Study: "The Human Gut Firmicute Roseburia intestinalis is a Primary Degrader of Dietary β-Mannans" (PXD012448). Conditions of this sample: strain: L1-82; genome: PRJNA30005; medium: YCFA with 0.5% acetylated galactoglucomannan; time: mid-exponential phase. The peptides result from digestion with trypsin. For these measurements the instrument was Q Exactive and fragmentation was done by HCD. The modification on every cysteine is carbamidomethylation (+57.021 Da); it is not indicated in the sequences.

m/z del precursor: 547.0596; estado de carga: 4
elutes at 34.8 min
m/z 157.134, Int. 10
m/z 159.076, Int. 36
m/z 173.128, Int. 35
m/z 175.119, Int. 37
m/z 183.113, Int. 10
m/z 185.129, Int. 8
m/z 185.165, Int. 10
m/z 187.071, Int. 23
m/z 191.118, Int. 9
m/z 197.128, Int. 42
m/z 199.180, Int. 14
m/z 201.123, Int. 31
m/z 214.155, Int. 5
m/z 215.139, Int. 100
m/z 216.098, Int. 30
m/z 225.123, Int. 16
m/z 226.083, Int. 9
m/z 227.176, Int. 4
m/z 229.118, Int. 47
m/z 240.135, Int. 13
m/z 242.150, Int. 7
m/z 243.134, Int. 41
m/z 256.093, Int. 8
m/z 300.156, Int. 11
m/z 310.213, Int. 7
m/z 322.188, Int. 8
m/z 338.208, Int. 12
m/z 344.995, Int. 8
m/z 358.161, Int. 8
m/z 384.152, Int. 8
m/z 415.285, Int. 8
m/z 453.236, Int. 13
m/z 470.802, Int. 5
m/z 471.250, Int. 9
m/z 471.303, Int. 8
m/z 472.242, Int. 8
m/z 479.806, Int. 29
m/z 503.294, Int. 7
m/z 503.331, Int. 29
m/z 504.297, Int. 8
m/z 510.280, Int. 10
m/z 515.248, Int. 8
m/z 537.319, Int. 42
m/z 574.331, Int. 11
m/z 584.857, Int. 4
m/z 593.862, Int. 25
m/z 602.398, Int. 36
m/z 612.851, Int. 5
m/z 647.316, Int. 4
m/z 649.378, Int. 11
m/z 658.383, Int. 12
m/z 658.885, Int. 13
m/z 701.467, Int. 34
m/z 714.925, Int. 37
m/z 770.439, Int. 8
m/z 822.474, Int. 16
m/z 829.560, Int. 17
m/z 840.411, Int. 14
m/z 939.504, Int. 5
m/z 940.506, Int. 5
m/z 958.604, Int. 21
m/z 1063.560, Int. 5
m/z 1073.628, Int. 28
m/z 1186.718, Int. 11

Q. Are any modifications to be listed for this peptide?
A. Yes, it carries deamidation on N11.

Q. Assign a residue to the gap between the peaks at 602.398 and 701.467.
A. Observed 99.069, residue mass 99.068, matched to valine (V).

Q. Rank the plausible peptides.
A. EIIDASQLELN(+0.98)EKVVSIKR, secure

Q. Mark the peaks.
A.
215.139	a2
229.118	int ID
537.319	y9 2+
243.134	b2
714.925	y12 2+
175.119	y1
159.076	int AS
602.398	y5
173.128	int SI-CO
701.467	y6
201.123	int SI
216.098	int SQ
503.331	y4
479.806	y8 2+
1073.628	y9
593.862	y10 2+
187.071	int DA
958.604	y8
829.560	y7
822.474	y14 2+
225.123	b2-H2O
199.180	int II-CO
658.885	y11 2+ isotope
453.236	b4-H2O
658.383	y11 2+
338.208	b3-H2O
300.156	int IDA
649.378	y11-H2O 2+
1186.718	y10
183.113	int SI-H2O
471.250	b4
358.161	int ELN(+0.98)
472.242	int N(+0.98)EKV
415.285	y7 2+
770.439	y13-NH3 2+
242.150	int QL
470.802	y8-H2O 2+
214.155	int QL-CO
227.176	int II
584.857	y10-H2O 2+

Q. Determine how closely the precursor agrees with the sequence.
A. m/z calculated: 547.0573. Resulting error: +4.2 ppm.

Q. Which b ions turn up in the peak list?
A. b2 and b4.

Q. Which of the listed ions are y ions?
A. y1, y4, y5, y6, y7, y8, y9, y10, y11, y12 and y14.

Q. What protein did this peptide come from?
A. Small ribosomal subunit protein uS5 (rpsE, C7GCY7), residues 4 to 22.